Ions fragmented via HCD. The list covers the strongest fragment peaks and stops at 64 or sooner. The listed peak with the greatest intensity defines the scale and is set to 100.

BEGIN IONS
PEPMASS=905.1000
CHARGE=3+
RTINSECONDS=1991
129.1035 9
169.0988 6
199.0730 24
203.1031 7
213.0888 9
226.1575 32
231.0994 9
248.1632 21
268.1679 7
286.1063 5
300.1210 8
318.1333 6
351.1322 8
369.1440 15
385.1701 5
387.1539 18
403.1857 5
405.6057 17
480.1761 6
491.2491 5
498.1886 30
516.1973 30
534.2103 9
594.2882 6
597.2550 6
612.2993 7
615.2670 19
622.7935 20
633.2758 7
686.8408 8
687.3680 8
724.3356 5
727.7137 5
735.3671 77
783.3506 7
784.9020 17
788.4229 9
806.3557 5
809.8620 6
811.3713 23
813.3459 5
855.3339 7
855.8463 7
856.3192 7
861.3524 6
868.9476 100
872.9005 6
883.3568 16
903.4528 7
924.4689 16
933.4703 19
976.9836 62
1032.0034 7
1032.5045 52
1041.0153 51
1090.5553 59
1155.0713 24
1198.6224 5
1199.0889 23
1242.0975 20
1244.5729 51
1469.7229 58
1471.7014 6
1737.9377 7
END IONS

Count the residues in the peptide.
The peptide has 25 residues.

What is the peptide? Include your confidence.
#1 ETSSEVQSEPAVPKPEDDTPVQDTK - 99%

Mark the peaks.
[(129.1035, "y1-H2O"), (169.0988, "int PA"), (203.1031, "a2"), (213.0888, "b2-H2O"), (226.1575, "int PK"), (231.0994, "b2"), (248.1632, "y2"), (268.1679, "int PAV"), (300.1210, "b3-H2O"), (318.1333, "b3"), (387.1539, "b4-H2O"), (403.1857, "int SSEV"), (491.2491, "y4"), (516.1973, "b5-H2O"), (534.2103, "b5"), (615.2670, "b6-H2O"), (622.7935, "y11^2"), (633.2758, "b6"), (686.8408, "y12^2"), (687.3680, "y6"), (735.3671, "b14^2"), (784.9020, "y14^2"), (788.4229, "y7"), (868.9476, "y16^2"), (903.4528, "y8"), (924.4689, "y17-H2O^2"), (933.4703, "y17^2"), (976.9836, "y18^2"), (1032.0034, "y19-H2O^2"), (1032.5045, "y19-NH3^2"), (1041.0153, "y19^2"), (1090.5553, "y20^2"), (1155.0713, "y21^2"), (1242.0975, "y23^2"), (1244.5729, "b12"), (1469.7229, "b14")]

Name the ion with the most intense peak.
The peak at m/z 868.9476 is y16^2: the last 16 residues (PAVPKPEDDTPVQDTK), charge 2+.

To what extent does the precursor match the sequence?
The calculated m/z equals 905.0944; accordingly, the error equals +6.2 ppm.

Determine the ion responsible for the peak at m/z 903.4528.
At m/z 903.4528 the ion is y8, which denotes the last 8 residues (DTPVQDTK), charge 1+.

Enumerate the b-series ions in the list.
b2, b3, b5, b6, b12 and b14.